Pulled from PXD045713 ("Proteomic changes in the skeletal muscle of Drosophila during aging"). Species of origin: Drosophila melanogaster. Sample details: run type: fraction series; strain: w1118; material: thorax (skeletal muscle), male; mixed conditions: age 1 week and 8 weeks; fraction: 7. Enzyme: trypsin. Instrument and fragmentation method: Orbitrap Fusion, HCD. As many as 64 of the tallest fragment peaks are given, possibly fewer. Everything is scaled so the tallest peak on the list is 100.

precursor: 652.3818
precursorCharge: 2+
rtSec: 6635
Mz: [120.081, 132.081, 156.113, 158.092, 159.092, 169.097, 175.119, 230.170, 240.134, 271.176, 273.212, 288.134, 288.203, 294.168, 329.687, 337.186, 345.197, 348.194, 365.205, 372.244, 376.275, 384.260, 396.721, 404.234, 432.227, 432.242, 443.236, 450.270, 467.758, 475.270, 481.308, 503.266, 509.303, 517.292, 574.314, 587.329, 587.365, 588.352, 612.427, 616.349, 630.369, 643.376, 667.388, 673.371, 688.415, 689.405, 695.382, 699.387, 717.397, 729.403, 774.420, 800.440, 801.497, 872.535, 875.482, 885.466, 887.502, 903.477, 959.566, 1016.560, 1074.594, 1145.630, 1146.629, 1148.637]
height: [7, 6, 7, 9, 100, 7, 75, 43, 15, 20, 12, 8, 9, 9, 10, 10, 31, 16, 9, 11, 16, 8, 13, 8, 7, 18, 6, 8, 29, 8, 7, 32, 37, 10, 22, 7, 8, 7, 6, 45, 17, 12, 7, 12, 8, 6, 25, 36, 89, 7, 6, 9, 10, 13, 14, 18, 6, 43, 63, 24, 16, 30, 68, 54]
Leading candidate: (tmt)-DSALTWLLR
Certainty: secure
Formula: C57[13C]4H99N14[15N]O16 | Calculated mass: 1302.7499 Da | Precursor error: -0.6 ppm | Bond coverage: 8 of 8 | Source protein: Kinesin-like protein unc-104 (unc-104, A1ZAJ2) | Taxon: Drosophila melanogaster | Measured neutral mass: 1302.749 Da | Residues whose order the peaks leave open: none
Annotation: 158.092 (y1-NH3), 159.092 (W immonium), 175.119 (y1), 230.170 (cleaved tag), 271.176 (y2-NH3), 288.134 (int. TW), 288.203 (y2), 345.197 (b1), 384.260 (y3-NH3), 404.234 (a2), 432.227 (b2), 475.270 (a3), 503.266 (b3), 587.365 (y4), 588.352 (a4), 616.349 (b4), 643.376 (prec-H2O++), 688.415 (y5), 689.405 (a5), 699.387 (b5-H2O), 717.397 (b5), 801.497 (y6), 872.535 (y7), 875.482 (a6), 885.466 (b6-H2O), 903.477 (b6), 959.566 (y8), 1016.560 (b7)